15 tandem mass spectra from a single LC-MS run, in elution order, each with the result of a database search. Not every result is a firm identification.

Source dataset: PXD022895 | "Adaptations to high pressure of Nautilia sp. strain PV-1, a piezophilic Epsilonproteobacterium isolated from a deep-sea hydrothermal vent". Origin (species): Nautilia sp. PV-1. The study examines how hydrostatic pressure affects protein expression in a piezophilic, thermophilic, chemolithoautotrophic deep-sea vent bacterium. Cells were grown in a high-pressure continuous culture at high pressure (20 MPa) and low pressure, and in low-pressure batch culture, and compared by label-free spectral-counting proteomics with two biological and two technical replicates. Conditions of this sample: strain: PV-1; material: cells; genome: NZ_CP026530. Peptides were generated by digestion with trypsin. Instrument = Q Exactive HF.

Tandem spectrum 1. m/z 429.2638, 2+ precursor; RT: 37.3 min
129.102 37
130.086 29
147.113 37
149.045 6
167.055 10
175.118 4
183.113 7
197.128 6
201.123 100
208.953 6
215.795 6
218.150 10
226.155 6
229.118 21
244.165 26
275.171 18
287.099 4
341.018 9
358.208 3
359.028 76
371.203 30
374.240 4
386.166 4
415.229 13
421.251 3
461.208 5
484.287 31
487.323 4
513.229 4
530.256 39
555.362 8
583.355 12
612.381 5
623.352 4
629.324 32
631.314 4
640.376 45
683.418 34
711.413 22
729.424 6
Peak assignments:
| m/z | ion |
|---|---|
| 147.113 | y(1) |
| 218.150 | y(2) |
| 275.171 | y(3) |
| 374.240 | y(4) |
| 487.323 | y(5) |
| 244.165 | y(5)^2+ |
| 371.203 | b(3) |
| 484.287 | b(4) |
| 583.355 | b(5) |
| 640.376 | b(6) |
| 711.413 | b(7) |
| 129.102 | y(1)-H2O |
| 130.086 | y(1)-NH3 |
| 201.123 | y(2)-NH3 |
| 623.352 | b(6)-NH3 |
| 555.362 | a(5) |
| 612.381 | a(6) |
| 683.418 | a(7) |
| 229.118 | int. DI |
Candidate: RVDIVGAK
Certainty: confident, 99%
Next best: -
Neutral mass: 856.513 Da | Order not fixed by the main ion series: R1-D3

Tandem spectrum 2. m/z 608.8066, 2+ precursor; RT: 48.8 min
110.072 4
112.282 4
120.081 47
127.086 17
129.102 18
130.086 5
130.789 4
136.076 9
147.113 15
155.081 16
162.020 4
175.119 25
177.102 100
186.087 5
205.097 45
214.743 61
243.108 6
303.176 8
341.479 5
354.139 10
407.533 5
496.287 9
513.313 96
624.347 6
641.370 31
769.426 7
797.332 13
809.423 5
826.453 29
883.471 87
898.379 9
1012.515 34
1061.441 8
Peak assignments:
| m/z | ion |
|---|---|
| 175.119 | y(1) |
| 303.176 | y(2) |
| 513.313 | y(4) |
| 641.370 | y(5) |
| 769.426 | y(6) |
| 826.453 | y(7) |
| 883.471 | y(8) |
| 1012.515 | y(9) |
| 205.097 | b(2) |
| 496.287 | y(4)-NH3 |
| 624.347 | y(5)-NH3 |
| 809.423 | y(7)-NH3 |
| 177.102 | a(2) |
| 186.087 | int. GQ |
| 243.108 | int. GGQ |
| 120.081 | imm F |
Candidate: GFEGGQQPLQR
Certainty: confident, 99%
Next best: -
Neutral mass: 1215.599 Da | Order not fixed by the main ion series: G1-F2, P8-L9

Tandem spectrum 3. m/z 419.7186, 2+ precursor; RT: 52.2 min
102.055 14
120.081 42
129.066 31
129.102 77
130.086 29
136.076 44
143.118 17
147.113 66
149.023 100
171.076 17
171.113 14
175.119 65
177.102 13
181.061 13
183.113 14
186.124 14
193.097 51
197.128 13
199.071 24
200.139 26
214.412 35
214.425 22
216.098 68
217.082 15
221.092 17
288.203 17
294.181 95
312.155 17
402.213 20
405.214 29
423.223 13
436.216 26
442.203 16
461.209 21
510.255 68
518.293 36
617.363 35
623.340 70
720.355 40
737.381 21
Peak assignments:
| m/z | ion |
|---|---|
| 147.113 | y(1) |
| 294.181 | y(2) |
| 423.223 | y(3) |
| 510.255 | y(4) |
| 623.340 | y(5) |
| 737.381 | y(6) |
| 216.098 | b(2) |
| 129.102 | y(1)-H2O |
| 130.086 | y(1)-NH3 |
| 405.214 | y(3)-H2O |
| 720.355 | y(6)-NH3 |
| 199.071 | b(2)-NH3 |
| 312.155 | b(3)-NH3 |
| 217.082 | int. SE |
| 102.055 | imm E |
| 120.081 | imm F |
Candidate: TNLSEFK
Certainty: confident, 99%
Next best: -
Neutral mass: 837.423 Da | Order not fixed by the main ion series: none

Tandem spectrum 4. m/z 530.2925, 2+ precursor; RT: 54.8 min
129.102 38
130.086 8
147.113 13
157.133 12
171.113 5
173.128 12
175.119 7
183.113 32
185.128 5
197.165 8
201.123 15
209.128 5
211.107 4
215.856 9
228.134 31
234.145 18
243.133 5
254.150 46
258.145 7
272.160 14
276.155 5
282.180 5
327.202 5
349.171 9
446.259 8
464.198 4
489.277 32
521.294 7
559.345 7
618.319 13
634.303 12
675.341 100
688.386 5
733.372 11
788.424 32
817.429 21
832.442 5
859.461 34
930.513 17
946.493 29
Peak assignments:
| m/z | ion |
|---|---|
| 175.119 | y(1) |
| 489.277 | y(5) |
| 618.319 | y(6) |
| 675.341 | y(7) |
| 788.424 | y(8) |
| 859.461 | y(9) |
| 946.493 | y(10) |
| 201.123 | b(2) |
| 272.160 | b(3) |
| 183.113 | b(2)-H2O |
| 254.150 | b(3)-H2O |
| 173.128 | a(2) |
| 157.133 | int. AL-CO |
| 171.113 | int. LG |
| 185.128 | int. AL |
| 258.145 | int. GVT |
Candidate: LSALGEGGVTR
Certainty: confident, 99%
Next best: -
Neutral mass: 1058.570 Da | Order not fixed by the main ion series: G7-T10

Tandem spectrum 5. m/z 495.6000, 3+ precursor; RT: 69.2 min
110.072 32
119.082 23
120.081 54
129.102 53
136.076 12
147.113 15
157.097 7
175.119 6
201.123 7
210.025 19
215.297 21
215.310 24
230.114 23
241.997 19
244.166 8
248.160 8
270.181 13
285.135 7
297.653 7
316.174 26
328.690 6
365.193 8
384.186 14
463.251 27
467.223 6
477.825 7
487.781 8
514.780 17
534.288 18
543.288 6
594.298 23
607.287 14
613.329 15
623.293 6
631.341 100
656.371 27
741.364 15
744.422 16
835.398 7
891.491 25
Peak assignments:
| m/z | ion |
|---|---|
| 147.113 | y(1) |
| 248.160 | y(2) |
| 463.251 | y(4) |
| 534.288 | y(5) |
| 631.341 | y(6) |
| 316.174 | y(6)^2+ |
| 744.422 | y(7) |
| 891.491 | y(8) |
| 514.780 | y(9)^2+ |
| 230.114 | b(2) |
| 594.298 | b(5) |
| 297.653 | b(5)^2+ |
| 741.364 | b(6) |
| 129.102 | y(1)-H2O |
| 613.329 | y(6)-H2O |
| 285.135 | int. HF |
| 365.193 | int. NLH |
| 384.186 | int. PASQ |
| 110.072 | imm H |
| 120.081 | imm F |
Candidate: TQNLHFLPASQTK
Certainty: confident, 99%
Next best: -
Neutral mass: 1483.778 Da | Order not fixed by the main ion series: T1-Q2, N3-L4, S10-Q11

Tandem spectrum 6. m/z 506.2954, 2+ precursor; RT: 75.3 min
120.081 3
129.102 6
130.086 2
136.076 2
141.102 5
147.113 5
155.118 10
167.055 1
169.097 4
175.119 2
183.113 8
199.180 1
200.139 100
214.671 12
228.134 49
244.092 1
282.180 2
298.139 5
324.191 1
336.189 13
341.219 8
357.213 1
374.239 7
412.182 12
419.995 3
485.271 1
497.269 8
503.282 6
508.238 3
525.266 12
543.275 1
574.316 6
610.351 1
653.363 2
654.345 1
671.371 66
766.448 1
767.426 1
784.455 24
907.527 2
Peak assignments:
| m/z | ion |
|---|---|
| 147.113 | y(1) |
| 374.239 | y(3) |
| 503.282 | y(4) |
| 574.316 | y(5) |
| 671.371 | y(6) |
| 336.189 | y(6)^2+ |
| 784.455 | y(7) |
| 228.134 | b(2) |
| 341.219 | b(3) |
| 129.102 | y(1)-H2O |
| 130.086 | y(1)-NH3 |
| 357.213 | y(3)-NH3 |
| 485.271 | y(4)-H2O |
| 653.363 | y(6)-H2O |
| 654.345 | y(6)-NH3 |
| 766.448 | y(7)-H2O |
| 767.426 | y(7)-NH3 |
| 324.191 | b(3)-NH3 |
| 200.139 | a(2) |
| 141.102 | int. PA-CO |
| 169.097 | int. PA |
| 244.092 | int. EN |
| 282.180 | int. IPA |
| 298.139 | int. PAE |
| 412.182 | int. PAEN |
| 525.266 | int. PAENL |
Candidate: NIIPAENLK
Certainty: confident, 99%
Next best: -
Neutral mass: 1010.576 Da | Order not fixed by the main ion series: N1-I2, N7-L8

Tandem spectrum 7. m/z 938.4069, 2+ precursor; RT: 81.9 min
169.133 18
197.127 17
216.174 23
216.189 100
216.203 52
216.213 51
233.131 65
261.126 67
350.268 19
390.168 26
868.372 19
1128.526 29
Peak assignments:
| m/z | ion |
|---|---|
| 868.372 | y(7) |
| 1128.526 | y(9) |
| 261.126 | b(2) |
| 390.168 | b(3) |
| 197.127 | b(2)-CH4SO |
| 233.131 | a(2) |
Candidate: M[Oxidation]LENEDFINNNYDTK
Certainty: fairly confident, 90%
Next best: -
Neutral mass: 1874.799 Da | Order not fixed by the main ion series: M1-L2, N4-D6, F7-I8, N9-K15

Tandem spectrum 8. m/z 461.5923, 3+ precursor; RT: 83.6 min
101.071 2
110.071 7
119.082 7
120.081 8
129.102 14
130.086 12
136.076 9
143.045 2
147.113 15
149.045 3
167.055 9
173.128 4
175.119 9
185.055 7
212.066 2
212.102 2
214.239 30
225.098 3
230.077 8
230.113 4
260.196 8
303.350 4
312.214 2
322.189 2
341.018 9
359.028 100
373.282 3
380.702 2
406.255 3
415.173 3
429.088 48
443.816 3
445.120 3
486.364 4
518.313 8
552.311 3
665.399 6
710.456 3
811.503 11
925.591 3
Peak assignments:
| m/z | ion |
|---|---|
| 147.113 | y(1) |
| 260.196 | y(2) |
| 373.282 | y(3) |
| 486.364 | y(4) |
| 312.214 | y(5)^2+ |
| 710.456 | y(6) |
| 811.503 | y(7) |
| 406.255 | y(7)^2+ |
| 230.077 | b(2) |
| 129.102 | y(1)-H2O |
| 130.086 | y(1)-NH3 |
| 518.313 | y(9)-NH3^2+ |
| 212.066 | b(2)-H2O |
| 101.071 | imm Q |
| 110.071 | imm H |
Candidate: DNTQITSHILIK
Certainty: confident, 99%
Next best: -
Neutral mass: 1381.755 Da | Order not fixed by the main ion series: D1-N2, T3-I5

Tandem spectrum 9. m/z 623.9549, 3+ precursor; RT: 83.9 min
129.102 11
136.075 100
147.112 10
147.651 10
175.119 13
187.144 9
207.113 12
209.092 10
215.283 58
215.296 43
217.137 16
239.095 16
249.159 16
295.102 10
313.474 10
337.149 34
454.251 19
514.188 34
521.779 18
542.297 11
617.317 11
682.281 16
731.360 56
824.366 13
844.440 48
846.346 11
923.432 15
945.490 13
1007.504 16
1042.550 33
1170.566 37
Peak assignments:
| m/z | ion |
|---|---|
| 175.119 | y(1) |
| 454.251 | y(4) |
| 617.317 | y(5) |
| 731.360 | y(6) |
| 844.440 | y(7) |
| 1007.504 | y(8) |
| 1170.566 | y(9) |
| 514.188 | b(5)-H2O |
| 682.281 | b(7)-H2O |
| 136.075 | imm Y |
Candidate: QDSSNPAYYINYAHAR
Certainty: fairly confident, 90%
Next best: -
Neutral mass: 1868.843 Da | Order not fixed by the main ion series: Q1-A7, A13-A15

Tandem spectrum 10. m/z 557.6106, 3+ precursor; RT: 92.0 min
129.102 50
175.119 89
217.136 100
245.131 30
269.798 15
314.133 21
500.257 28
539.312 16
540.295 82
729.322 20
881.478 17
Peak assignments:
| m/z | ion |
|---|---|
| 175.119 | y(1) |
| 500.257 | y(4) |
| 729.322 | y(7) |
| 245.131 | b(2) |
| 217.136 | a(2) |
| 314.133 | int. PDT |
Candidate: MILPDTLGTGGDSHTR
Certainty: fairly confident, 90%
Next best: -
Neutral mass: 1669.810 Da | Order not fixed by the main ion series: M1-I2, L3-T9, G10-D12, S13-T15

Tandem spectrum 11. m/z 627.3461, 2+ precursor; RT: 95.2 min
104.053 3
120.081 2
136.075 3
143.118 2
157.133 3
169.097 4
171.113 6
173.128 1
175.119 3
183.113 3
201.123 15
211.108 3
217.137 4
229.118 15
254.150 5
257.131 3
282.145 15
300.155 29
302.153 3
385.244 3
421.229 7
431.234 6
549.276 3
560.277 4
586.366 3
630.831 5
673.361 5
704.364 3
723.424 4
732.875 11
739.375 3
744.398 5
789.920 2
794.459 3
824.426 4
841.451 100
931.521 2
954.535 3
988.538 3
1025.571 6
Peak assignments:
| m/z | ion |
|---|---|
| 175.119 | y(1) |
| 431.234 | y(4) |
| 560.277 | y(5) |
| 673.361 | y(6) |
| 744.398 | y(7) |
| 841.451 | y(8) |
| 421.229 | y(8)^2+ |
| 954.535 | y(9) |
| 1025.571 | y(10) |
| 229.118 | b(2) |
| 300.155 | b(3) |
| 824.426 | y(8)-NH3 |
| 211.108 | b(2)-H2O |
| 282.145 | b(3)-H2O |
| 201.123 | a(2) |
| 143.118 | int. VA-CO |
| 169.097 | int. PA |
| 171.113 | int. VA |
Candidate: EVAIPAIEAANR
Certainty: confident, 99%
Next best: -
Neutral mass: 1252.678 Da | Order not fixed by the main ion series: E1-V2, A9-N11

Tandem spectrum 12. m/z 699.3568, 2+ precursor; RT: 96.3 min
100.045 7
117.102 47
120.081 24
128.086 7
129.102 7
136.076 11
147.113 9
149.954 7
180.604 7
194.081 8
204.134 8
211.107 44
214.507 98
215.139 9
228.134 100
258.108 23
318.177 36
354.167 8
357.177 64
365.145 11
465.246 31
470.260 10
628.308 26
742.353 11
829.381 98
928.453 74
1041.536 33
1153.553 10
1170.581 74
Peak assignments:
| m/z | ion |
|---|---|
| 147.113 | y(1) |
| 204.134 | y(2) |
| 318.177 | y(3) |
| 465.246 | y(4) |
| 628.308 | y(5) |
| 742.353 | y(6) |
| 829.381 | y(7) |
| 928.453 | y(8) |
| 1041.536 | y(9) |
| 1170.581 | y(10) |
| 228.134 | b(2) |
| 357.177 | b(3) |
| 470.260 | b(4) |
| 129.102 | y(1)-H2O |
| 1153.553 | y(10)-NH3 |
| 211.107 | b(2)-NH3 |
| 258.108 | int. QE |
| 365.145 | int. SNY |
| 120.081 | imm F |
| 136.076 | imm Y |
Candidate: VQELVSNYFNGK
Certainty: confident, 99%
Next best: -
Neutral mass: 1396.699 Da | Order not fixed by the main ion series: V1-Q2

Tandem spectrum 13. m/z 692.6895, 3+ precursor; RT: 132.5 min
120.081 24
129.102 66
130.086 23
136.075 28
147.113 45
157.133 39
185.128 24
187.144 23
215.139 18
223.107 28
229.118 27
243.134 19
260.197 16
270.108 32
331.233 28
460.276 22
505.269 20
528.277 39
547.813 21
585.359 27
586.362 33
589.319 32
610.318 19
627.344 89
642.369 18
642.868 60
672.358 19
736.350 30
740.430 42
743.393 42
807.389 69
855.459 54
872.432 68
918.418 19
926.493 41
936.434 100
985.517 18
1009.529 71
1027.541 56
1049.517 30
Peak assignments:
| m/z | ion |
|---|---|
| 147.113 | y(1) |
| 260.197 | y(2) |
| 331.233 | y(3) |
| 460.276 | y(4) |
| 589.319 | y(5) |
| 736.350 | y(6) |
| 807.389 | y(7) |
| 936.434 | y(8) |
| 1049.517 | y(9) |
| 528.277 | b(5) |
| 627.344 | b(6) |
| 740.430 | b(7) |
| 855.459 | b(8) |
| 926.493 | b(9) |
| 1027.541 | b(10) |
| 129.102 | y(1)-H2O |
| 130.086 | y(1)-NH3 |
| 672.358 | y(6)-CH4SO |
| 743.393 | y(7)-CH4SO |
| 872.432 | y(8)-CH4SO |
| 918.418 | y(8)-H2O |
| 985.517 | y(9)-CH4SO |
| 610.318 | b(6)-NH3 |
| 1009.529 | b(10)-H2O |
| 505.269 | b(10)-H2O^2+ |
| 157.133 | int. AL-CO |
| 185.128 | int. AL |
| 187.144 | int. TI-CO |
| 215.139 | int. TI |
| 229.118 | int. ID |
| 243.134 | int. IE |
Candidate: KDVNAVIDATIEAM[Oxidation]EEALK
Certainty: confident, 99%
Next best: -
Neutral mass: 2075.047 Da | Order not fixed by the main ion series: K1-A5

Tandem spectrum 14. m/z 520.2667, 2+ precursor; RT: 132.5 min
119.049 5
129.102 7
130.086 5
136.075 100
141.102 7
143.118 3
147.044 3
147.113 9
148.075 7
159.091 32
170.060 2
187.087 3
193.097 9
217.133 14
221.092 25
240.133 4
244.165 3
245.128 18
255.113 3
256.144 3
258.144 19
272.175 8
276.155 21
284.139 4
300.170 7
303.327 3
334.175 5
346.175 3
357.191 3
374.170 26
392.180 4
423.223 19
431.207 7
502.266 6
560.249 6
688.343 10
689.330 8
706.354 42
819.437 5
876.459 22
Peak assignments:
| m/z | ion |
|---|---|
| 147.113 | y(1) |
| 276.155 | y(2) |
| 423.223 | y(3) |
| 706.354 | y(5) |
| 819.437 | y(6) |
| 876.459 | y(7) |
| 221.092 | b(2) |
| 334.175 | b(3) |
| 129.102 | y(1)-H2O |
| 130.086 | y(1)-NH3 |
| 258.144 | y(2)-H2O |
| 502.266 | y(4)-H2O |
| 688.343 | y(5)-H2O |
| 689.330 | y(5)-NH3 |
| 193.097 | a(2) |
| 217.133 | int. PF-CO |
| 245.128 | int. PF |
| 256.144 | int. WP-CO |
| 272.175 | int. IW-CO |
| 284.139 | int. WP |
| 300.170 | int. IW |
| 357.191 | int. GIW |
| 374.170 | int. PFE |
| 431.207 | int. WPF |
| 560.249 | int. WPFE |
| 136.075 | imm Y |
| 159.091 | imm W |
Candidate: YGIWPFEK
Certainty: confident, 99%
Next best: -
Neutral mass: 1038.519 Da | Order not fixed by the main ion series: W4-P5

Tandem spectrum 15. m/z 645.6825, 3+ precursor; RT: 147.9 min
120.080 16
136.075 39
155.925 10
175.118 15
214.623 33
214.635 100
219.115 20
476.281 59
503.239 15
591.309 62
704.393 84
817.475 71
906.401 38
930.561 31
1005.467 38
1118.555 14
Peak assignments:
| m/z | ion |
|---|---|
| 175.118 | y(1) |
| 476.281 | y(4) |
| 591.309 | y(5) |
| 704.393 | y(6) |
| 817.475 | y(7) |
| 930.561 | y(8) |
| 906.401 | b(8) |
| 1005.467 | b(9) |
| 503.239 | b(9)^2+ |
| 1118.555 | b(10) |
Candidate: MVEM[Oxidation]GKDVVILLDSITR
Certainty: leaning, 65%
Next best: M[Oxidation]VEMGKDVVILLDSITR (doubtful, 25%)
Neutral mass: 1934.026 Da